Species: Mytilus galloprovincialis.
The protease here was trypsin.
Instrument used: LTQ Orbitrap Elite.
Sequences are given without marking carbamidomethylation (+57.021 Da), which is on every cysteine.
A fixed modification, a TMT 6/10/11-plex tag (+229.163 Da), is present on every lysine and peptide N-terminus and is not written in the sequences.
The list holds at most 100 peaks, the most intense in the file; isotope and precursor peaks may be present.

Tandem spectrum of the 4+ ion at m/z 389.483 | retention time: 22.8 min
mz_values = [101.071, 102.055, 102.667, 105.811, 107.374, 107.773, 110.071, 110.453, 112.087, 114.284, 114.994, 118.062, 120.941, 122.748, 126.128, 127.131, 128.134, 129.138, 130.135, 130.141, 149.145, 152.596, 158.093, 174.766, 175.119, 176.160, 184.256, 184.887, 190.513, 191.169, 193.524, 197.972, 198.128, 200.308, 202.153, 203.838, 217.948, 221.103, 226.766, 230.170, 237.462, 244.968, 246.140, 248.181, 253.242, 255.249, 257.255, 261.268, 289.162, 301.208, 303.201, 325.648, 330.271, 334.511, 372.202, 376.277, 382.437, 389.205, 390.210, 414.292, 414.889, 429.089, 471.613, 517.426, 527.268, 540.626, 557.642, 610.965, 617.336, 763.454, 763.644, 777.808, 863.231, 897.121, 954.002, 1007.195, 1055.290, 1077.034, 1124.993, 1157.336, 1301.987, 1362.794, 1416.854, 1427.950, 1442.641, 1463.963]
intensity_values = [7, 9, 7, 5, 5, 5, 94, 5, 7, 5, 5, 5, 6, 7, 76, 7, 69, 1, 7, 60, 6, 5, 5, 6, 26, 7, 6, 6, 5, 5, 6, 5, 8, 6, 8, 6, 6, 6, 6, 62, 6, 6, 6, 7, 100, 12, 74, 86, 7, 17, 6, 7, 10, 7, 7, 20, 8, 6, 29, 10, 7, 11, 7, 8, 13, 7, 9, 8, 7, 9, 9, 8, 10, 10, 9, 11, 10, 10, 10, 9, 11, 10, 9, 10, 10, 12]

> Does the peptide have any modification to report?
No, there is none to report.

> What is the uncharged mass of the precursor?
First m/z − 1.00728, then × 4: 1553.903 Da.

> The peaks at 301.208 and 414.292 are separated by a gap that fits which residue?
With a residue mass of 113.084, leucine or isoleucine (L/I) matches the gap of 113.084.

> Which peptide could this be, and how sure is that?
1. ALKQEHTNR - 98%

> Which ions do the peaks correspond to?
y1: 175.119
y2: 289.162
y4: 527.268
b1: 301.208
b2: 414.292
y1-NH3: 158.093
y3-H2O: 372.202
b8-H2O: 1362.794
imm(Q): 101.071
imm(E): 102.055
imm(H): 110.071
imm(R-NH3): 112.087
intact tag: 230.170
tag reporter: 126.128
tag reporter: 127.131
tag reporter: 128.134
tag reporter: 129.138
tag reporter: 130.135
tag reporter: 130.141

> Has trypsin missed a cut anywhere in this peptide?
Missed sites: 1, after K3.

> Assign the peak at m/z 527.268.
The peak at m/z 527.268 is the ion y4, which here means the last 4 residues (HTNR), charge 1+.

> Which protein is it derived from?
Transcriptional repressor p66 coiled-coil MBD2-interaction domain-containing protein (MGAL_10B093182, A0A8B6DHK7), residues 490 to 498.

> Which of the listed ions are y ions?
y1, y2 and y4.